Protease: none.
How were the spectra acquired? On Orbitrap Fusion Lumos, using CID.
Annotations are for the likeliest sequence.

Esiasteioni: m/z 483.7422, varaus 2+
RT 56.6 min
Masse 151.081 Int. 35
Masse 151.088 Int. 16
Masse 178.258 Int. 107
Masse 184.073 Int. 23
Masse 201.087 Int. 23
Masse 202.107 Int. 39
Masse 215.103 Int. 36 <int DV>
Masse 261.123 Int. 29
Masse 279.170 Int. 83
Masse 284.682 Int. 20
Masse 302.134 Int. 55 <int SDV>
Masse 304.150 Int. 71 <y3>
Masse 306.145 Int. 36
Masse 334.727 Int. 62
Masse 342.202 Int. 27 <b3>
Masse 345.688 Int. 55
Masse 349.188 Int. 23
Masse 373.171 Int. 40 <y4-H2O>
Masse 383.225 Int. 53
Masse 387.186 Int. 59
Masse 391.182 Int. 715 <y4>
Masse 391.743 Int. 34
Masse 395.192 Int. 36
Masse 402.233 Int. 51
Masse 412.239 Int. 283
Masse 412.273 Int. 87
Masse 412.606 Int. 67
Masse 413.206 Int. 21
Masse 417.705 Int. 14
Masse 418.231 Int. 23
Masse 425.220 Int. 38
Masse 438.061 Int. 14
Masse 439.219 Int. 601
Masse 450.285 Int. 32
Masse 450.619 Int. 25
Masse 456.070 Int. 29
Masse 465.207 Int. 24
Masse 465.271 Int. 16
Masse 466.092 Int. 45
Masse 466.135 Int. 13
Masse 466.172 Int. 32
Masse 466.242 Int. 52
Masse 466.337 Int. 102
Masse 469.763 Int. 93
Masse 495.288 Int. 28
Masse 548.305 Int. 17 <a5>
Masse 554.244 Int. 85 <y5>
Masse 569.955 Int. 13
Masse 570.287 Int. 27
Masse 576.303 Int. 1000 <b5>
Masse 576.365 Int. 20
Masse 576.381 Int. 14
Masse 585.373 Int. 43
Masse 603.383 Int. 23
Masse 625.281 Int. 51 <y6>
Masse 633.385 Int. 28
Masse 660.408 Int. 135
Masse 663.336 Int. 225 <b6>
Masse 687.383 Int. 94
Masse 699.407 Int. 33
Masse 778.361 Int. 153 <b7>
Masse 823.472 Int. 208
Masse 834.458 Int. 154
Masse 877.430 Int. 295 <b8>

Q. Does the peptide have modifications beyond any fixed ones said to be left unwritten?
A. No modification to report.

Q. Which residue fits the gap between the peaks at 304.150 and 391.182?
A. The residue matching the gap of 87.032 is serine (S), residue mass 87.032.

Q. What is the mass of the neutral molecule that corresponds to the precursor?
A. The neutral mass is 965.470 Da, from (m/z − 1.00728) × 2.

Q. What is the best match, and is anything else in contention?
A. VEIAYSDVA (confident, 99%)

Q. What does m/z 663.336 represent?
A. The peak at m/z 663.336 is the ion b6, which here means the first 6 residues (VEIAYS), charge 1+.